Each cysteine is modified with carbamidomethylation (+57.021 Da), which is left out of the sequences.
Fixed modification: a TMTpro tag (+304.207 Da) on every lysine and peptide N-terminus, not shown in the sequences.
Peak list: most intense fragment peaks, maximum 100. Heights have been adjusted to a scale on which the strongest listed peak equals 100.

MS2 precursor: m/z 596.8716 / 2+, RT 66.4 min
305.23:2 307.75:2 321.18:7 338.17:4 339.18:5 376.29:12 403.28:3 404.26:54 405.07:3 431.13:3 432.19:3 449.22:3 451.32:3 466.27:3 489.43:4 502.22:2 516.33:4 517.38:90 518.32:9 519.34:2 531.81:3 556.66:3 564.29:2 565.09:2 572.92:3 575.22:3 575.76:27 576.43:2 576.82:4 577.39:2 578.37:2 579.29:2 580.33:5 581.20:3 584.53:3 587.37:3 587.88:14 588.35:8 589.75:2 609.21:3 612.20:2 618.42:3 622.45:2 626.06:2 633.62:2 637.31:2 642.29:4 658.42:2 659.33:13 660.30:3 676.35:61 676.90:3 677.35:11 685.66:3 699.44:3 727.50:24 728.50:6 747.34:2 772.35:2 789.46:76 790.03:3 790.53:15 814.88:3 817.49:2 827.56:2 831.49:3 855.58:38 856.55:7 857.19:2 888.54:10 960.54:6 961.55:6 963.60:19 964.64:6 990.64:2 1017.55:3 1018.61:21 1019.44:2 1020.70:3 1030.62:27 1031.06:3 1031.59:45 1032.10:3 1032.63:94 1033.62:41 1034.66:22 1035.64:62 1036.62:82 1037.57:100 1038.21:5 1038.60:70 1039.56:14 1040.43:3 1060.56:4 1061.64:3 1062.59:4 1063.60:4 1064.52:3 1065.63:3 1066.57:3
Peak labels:
y2: 338.17
y3: 466.27
y4: 579.29
y5: 676.35
y6: 789.46
b1: 404.26
b2: 517.38
b4: 727.50
b5: 855.58
b6: 1018.61
y2-NH3: 321.18
y3-NH3: 449.22
y5-NH3: 659.33
a1: 376.29
a2: 489.43
parent-H2O(2+): 587.88
b1 isotope: 405.07
b2 isotope: 518.32
y5-NH3 isotope: 660.30
b4 isotope: 728.50
b5 isotope: 856.55
b6 isotope: 1019.44
Ranking: {"VIPLQYR": "99%"}
Mods: only the fixed ones; Chemical formula: C50[13C]7H94N12[15N]2O13; Theoretical neutral mass: 1191.7300 Da; Precursor error: -1.2 ppm; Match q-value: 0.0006; Observed mass: 1191.729 Da; Stretches of unproven order: none

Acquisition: The sample was taken from Macaca mulatta. Conditions of this sample: run type: fraction series; material: seminal fluid; mixed conditions: pre-THC, moderate THC, heavy THC and post-discontinuation samples plus pooled reference. Protease for the digest: trypsin. For these measurements the instrument was Orbitrap Fusion. The fragment scans are low resolution (about ±0.5 m/z).